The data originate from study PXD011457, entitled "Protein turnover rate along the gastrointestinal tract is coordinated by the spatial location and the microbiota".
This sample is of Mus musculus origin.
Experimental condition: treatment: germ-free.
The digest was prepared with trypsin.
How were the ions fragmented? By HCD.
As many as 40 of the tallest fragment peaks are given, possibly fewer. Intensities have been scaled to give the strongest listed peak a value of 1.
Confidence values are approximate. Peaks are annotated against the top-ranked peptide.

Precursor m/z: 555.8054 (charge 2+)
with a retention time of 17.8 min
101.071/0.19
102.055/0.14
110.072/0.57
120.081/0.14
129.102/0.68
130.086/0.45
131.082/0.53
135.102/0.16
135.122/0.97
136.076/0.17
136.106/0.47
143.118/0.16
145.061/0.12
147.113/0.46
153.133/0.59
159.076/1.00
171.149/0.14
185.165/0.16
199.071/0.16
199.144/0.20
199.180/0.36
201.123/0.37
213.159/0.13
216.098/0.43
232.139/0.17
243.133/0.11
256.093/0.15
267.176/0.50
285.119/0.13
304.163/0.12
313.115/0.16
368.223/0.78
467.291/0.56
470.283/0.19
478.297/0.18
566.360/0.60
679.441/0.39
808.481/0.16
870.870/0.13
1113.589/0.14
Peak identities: 153.133 [y1 +K[Label:13C(6)]], 267.176 [y2 +N], 368.223 [y3 +T], 467.291 [y4 +V], 566.360 [y5 +V], 679.441 [y6 +I], 808.481 [y7 +E], 159.076 [b2 +TG], 216.098 [b3 +G], 135.122 [y1-H2O], 136.106 [y1-NH3], 285.119 [b4-H2O], 131.082 [a2], 145.061 [int GS], 171.149 [int VV-CO], 185.165 [int IV-CO], 199.144 [int VV], 201.123 [int VT], 213.159 [int IV], 243.133 [int EI], 102.055 [imm E]
Sequence: TGGSEIVVTNK[Label:13C(6)]
Conf.: 90%
Modifications: a heavy SILAC label on K11
Calculated mass: 1109.6024 Da
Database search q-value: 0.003
Protein match: E3 ubiquitin-protein ligase NEDD4 (Nedd4, P46935)
Location: 704-714
Observed mass: 1109.596 Da
Order not fixed by the main ion series: T1-G2